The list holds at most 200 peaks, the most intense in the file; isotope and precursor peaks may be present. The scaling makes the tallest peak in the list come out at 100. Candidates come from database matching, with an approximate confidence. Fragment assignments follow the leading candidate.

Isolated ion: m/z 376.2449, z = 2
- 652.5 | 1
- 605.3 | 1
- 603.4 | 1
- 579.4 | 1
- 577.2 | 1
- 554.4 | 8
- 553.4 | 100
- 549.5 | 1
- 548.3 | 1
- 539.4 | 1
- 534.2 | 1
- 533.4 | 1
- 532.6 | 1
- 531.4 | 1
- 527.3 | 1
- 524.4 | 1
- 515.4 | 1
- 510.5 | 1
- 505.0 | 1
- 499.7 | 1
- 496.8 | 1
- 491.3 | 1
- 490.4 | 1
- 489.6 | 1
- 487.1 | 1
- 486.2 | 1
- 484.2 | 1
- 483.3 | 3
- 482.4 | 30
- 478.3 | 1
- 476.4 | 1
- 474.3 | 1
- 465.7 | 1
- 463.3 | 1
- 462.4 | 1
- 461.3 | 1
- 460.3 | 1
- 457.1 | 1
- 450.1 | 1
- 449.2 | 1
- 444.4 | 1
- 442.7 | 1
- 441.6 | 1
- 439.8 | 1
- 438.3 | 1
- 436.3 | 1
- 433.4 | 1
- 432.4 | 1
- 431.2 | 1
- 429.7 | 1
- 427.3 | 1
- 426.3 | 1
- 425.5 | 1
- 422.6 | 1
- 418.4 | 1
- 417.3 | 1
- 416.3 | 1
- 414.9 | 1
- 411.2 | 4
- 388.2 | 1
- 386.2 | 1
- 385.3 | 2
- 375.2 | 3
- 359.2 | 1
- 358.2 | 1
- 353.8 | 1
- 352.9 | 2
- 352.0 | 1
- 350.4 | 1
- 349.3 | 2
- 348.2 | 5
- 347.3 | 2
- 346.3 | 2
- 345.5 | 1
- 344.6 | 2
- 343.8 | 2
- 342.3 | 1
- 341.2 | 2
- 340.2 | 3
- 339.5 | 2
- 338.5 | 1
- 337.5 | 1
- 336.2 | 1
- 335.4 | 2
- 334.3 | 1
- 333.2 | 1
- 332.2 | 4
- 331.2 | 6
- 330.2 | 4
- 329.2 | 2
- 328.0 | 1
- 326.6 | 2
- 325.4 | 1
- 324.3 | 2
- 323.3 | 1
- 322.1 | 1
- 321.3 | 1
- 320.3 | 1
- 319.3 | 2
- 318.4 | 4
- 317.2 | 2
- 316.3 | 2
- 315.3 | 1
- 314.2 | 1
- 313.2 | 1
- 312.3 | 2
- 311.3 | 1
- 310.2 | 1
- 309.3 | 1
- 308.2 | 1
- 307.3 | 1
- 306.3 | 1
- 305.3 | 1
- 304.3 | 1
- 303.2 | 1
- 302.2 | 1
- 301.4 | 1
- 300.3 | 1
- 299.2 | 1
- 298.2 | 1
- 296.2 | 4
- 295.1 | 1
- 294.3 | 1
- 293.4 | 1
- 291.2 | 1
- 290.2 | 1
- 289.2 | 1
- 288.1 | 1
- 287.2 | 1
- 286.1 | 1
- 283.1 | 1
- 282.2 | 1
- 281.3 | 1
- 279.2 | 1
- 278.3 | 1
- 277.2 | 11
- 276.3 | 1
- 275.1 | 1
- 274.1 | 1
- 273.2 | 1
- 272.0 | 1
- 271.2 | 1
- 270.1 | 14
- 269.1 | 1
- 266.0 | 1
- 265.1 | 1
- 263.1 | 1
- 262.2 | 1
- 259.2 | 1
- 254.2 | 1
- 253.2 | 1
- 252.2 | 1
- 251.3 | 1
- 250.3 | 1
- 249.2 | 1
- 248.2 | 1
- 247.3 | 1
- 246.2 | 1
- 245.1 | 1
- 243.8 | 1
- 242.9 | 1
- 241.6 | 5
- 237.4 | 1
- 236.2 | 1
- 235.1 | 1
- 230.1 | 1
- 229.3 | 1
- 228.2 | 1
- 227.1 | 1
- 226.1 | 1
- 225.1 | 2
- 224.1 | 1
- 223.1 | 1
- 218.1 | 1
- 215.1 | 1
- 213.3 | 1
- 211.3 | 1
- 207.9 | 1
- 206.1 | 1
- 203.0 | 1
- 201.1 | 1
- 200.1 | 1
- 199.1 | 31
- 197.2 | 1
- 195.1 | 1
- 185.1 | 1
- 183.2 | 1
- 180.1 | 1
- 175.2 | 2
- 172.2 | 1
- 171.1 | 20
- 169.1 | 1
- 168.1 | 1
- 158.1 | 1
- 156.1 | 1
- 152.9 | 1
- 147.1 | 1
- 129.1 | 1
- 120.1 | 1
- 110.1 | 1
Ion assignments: 175.2 -> y1 +R, 385.3 -> y3 +PL, 482.4 -> y4 +P, 241.6 -> y4^2, 553.4 -> y5 +A, 277.2 -> y5^2, 199.1 -> b2 +VV, 270.1 -> b3 +A, 171.1 -> a2, 386.2 -> y3 isotope, 483.3 -> y4 isotope, 554.4 -> y5 isotope
Proposed sequence: VVAPPLR - 0.99
PTMs: none; Mass error: +0.1 ppm; Cleavages seen: 4 of 6

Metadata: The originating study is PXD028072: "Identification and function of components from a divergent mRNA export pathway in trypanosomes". The analysed material came from Trypanosoma cruzi Dm28c. Sample conditions: strain: Dm28c; genotype: wild type. Peptides were produced with trypsin as the protease. The experiment used LTQ Orbitrap XL ETD as its mass spectrometer. The fragment scans are low resolution (about ±0.5 m/z).